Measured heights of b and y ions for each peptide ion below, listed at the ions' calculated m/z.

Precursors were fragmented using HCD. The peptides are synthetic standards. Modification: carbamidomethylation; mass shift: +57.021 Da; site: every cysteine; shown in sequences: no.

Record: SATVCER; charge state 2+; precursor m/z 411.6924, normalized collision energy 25
1) 159.08 (33) b2
2) 175.12 (9) y1
3) 260.12 (8) b3
4) 282.13 (5) y4 2+
5) 304.16 (5) y2
6) 332.66 (15) y5 2+
7) 368.18 (2) y6 2+
8) 464.19 (68) y3
9) 563.26 (43) y4
10) 664.31 (100) y5
11) 735.35 (3) y6

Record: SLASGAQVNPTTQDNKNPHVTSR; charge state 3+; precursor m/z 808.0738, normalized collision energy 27
1) 175.12 (12) y1
2) 201.12 (91) b2
3) 262.15 (4) y2
4) 272.16 (37) b3
5) 348.69 (5) y6 2+
6) 359.19 (12) b4
7) 363.20 (12) y3
8) 416.21 (6) b5
9) 462.27 (4) y4
10) 487.25 (7) b6
11) 526.78 (5) y9 2+
12) 584.30 (4) y10 2+
13) 615.31 (12) b7
14) 648.33 (3) y11 2+
15) 696.38 (28) y6
16) 698.85 (6) y12 2+
17) 714.38 (11) b8
18) 749.37 (5) y13 2+
19) 797.90 (100) y14 2+
20) 810.42 (13) y7
21) 828.42 (4) b9
22) 854.92 (99) y15 2+
23) 904.46 (62) y16 2+
24) 968.49 (55) y17 2+
25) 1004.00 (31) y18 2+
26) 1032.51 (56) y19 2+
27) 1052.56 (7) y9
28) 1076.03 (75) y20 2+
29) 1111.55 (67) y21 2+
30) 1594.79 (6) y14

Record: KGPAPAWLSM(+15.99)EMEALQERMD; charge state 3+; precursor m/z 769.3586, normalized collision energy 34
1) 134.04 (10) y1
2) 186.12 (8) b2
3) 265.09 (11) y2
4) 354.21 (36) b4
5) 354.70 (10) b7 2+
6) 421.19 (35) y3
7) 454.75 (8) b9 2+
8) 522.30 (34) b6
9) 528.27 (7) b10 2+
10) 550.23 (57) y4
11) 592.79 (30) b11 2+
12) 678.29 (88) y5
13) 708.38 (62) b7
14) 791.37 (80) y6
15) 821.47 (71) b8
16) 862.41 (100) y7
17) 908.50 (39) b9
18) 991.45 (87) y8
19) 1055.53 (8) b10
20) 1122.49 (29) y9
21) 1184.58 (25) b11
22) 1251.53 (15) y10

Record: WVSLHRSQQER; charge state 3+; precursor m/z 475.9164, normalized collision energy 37
1) 175.12 (26) y1
2) 286.15 (3) b2
3) 304.16 (3) y2
4) 373.19 (1) b3
5) 402.21 (8) y6 2+
6) 432.22 (6) y3
7) 470.74 (19) y7 2+
8) 497.76 (1) b8 2+
9) 527.28 (13) y8 2+
10) 560.28 (4) y4
11) 561.79 (4) b9 2+
12) 570.80 (100) y9 2+
13) 620.33 (48) y10 2+
14) 626.32 (1) b10 2+
15) 647.31 (19) y5

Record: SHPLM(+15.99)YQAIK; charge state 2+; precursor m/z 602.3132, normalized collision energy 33
1) 147.11 (6) y1
2) 225.10 (100) b2
3) 260.20 (3) y2
4) 291.64 (1) b5 2+
5) 322.15 (2) b3
6) 331.23 (3) y3
7) 373.17 (1) b6 2+
8) 435.24 (1) b4
9) 437.20 (2) b7 2+
10) 441.74 (1) y7 2+
11) 459.29 (3) y4
12) 472.72 (1) b8 2+
13) 490.27 (10) y8 2+
14) 558.80 (1) y9 2+
15) 582.27 (3) b5
16) 622.36 (5) y5
17) 745.33 (1) b6
18) 769.39 (7) y6
19) 873.39 (2) b7
20) 882.48 (3) y7
21) 944.43 (4) b8
22) 979.53 (36) y8
23) 1057.51 (1) b9

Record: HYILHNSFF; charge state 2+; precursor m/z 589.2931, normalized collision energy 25
1) 166.09 (100) y1
2) 301.13 (23) b2
3) 313.15 (15) y2
4) 389.70 (28) b6 2+
5) 433.22 (83) b7 2+
6) 506.75 (52) b8 2+
7) 664.36 (10) b5
8) 778.40 (13) b6
9) 865.43 (34) b7
10) 877.46 (14) y7
11) 1012.50 (27) b8
12) 1040.52 (11) y8

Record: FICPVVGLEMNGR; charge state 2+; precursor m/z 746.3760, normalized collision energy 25
1) 175.12 (1) y1
2) 232.14 (1) y2
3) 261.16 (18) b2
4) 346.18 (2) y3
5) 421.19 (48) b3
6) 438.22 (1) y8 2+
7) 477.22 (4) y4
8) 487.76 (1) y9 2+
9) 518.24 (1) b4
10) 536.28 (15) y10 2+
11) 606.27 (7) y5
12) 616.30 (100) y11 2+
13) 617.31 (4) b5
14) 672.84 (1) y12 2+
15) 716.38 (7) b6
16) 719.35 (5) y6
17) 773.40 (1) b7
18) 776.37 (45) y7
19) 875.44 (20) y8
20) 886.49 (1) b8
21) 974.51 (5) y9
22) 1015.53 (1) b9
23) 1071.56 (95) y10
24) 1146.57 (1) b10
25) 1231.59 (19) y11
26) 1344.68 (1) y12

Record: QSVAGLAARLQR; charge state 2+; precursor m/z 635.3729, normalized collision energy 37
1) 175.12 (100) y1
2) 216.10 (58) b2
3) 303.18 (9) y2
4) 315.17 (38) b3
5) 357.72 (5) y6 2+
6) 386.20 (4) b4
7) 414.26 (5) y7 2+
8) 416.26 (21) y3
9) 442.77 (11) y8 2+
10) 443.22 (2) b5
11) 478.29 (15) y9 2+
12) 527.83 (23) y10 2+
13) 548.32 (4) b11 2+
14) 571.34 (27) y11 2+
15) 572.36 (3) y4
16) 643.40 (6) y5
17) 714.44 (14) y6
18) 827.52 (6) y7
19) 854.48 (10) b9
20) 884.54 (22) y8
21) 955.58 (33) y9
22) 967.57 (8) b10
23) 1054.65 (11) y10
24) 1095.63 (29) b11
25) 1141.68 (4) y11

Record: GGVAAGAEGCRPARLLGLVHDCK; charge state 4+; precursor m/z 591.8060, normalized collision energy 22
1) 214.12 (16) b3
2) 285.16 (15) b4
3) 307.14 (4) y2
4) 356.19 (11) b5
5) 484.25 (1) b7
6) 584.64 (2) y15 3+
7) 627.66 (3) y16 3+
8) 651.34 (6) y17 3+
9) 670.34 (75) y18 3+
10) 686.69 (5) b21 3+
11) 694.02 (81) y19 3+
12) 712.36 (3) b15 2+
13) 717.70 (100) y20 3+
14) 750.72 (4) y21 3+

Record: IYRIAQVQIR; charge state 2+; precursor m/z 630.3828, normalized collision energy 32
1) 175.12 (100) y1
2) 277.15 (23) b2
3) 288.20 (9) y2
4) 373.22 (11) b6 2+
5) 422.76 (6) b7 2+
6) 433.26 (46) b3
7) 486.78 (16) b8 2+
8) 492.31 (27) y8 2+
9) 515.33 (19) y4
10) 546.34 (6) b4
11) 573.84 (22) y9 2+
12) 617.38 (14) b5
13) 643.39 (30) y5
14) 714.43 (86) y6
15) 745.44 (41) b6
16) 827.51 (97) y7
17) 844.50 (38) b7
18) 972.56 (62) b8
19) 1085.65 (27) b9

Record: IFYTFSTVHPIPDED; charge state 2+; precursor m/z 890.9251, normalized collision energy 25
1) 261.16 (83) b2
2) 424.22 (19) b3
3) 475.17 (100) y4
4) 525.27 (18) b4
5) 685.30 (16) y6
6) 760.85 (9) y13 2+
7) 822.36 (22) y7
8) 921.43 (9) y8
9) 1022.48 (22) y9
10) 1096.55 (10) b9
11) 1109.51 (57) y10
12) 1193.60 (7) b10
13) 1256.58 (34) y11
14) 1306.68 (49) b11
15) 1357.63 (40) y12
16) 1520.69 (53) y13

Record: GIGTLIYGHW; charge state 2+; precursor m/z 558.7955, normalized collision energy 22
1) 171.11 (32) b2
2) 205.10 (7) y1
3) 228.13 (10) b3
4) 329.18 (26) b4
5) 338.17 (1) y5 2+
6) 342.16 (6) y2
7) 394.71 (3) y6 2+
8) 399.18 (19) y3
9) 442.27 (21) b5
10) 445.23 (3) y7 2+
11) 473.74 (7) y8 2+
12) 530.28 (3) y9 2+
13) 555.35 (15) b6
14) 562.24 (59) y4
15) 675.32 (76) y5
16) 718.41 (4) b7
17) 788.41 (49) y6
18) 889.46 (13) y7
19) 912.49 (4) b9
20) 946.48 (100) y8

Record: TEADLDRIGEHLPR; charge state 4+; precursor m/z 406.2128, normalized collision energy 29
1) 175.12 (16) y1
2) 231.10 (16) b2
3) 261.66 (19) y4 2+
4) 272.17 (31) y2
5) 326.53 (6) y8 3+
6) 385.26 (18) y3
7) 402.56 (26) y10 3+
8) 440.91 (20) y11 3+
9) 464.58 (100) y12 3+
10) 489.29 (11) y8 2+
11) 507.60 (5) y13 3+
12) 522.31 (9) y4
13) 546.80 (32) y9 2+
14) 603.34 (54) y10 2+
15) 660.85 (53) y11 2+
16) 696.37 (14) y12 2+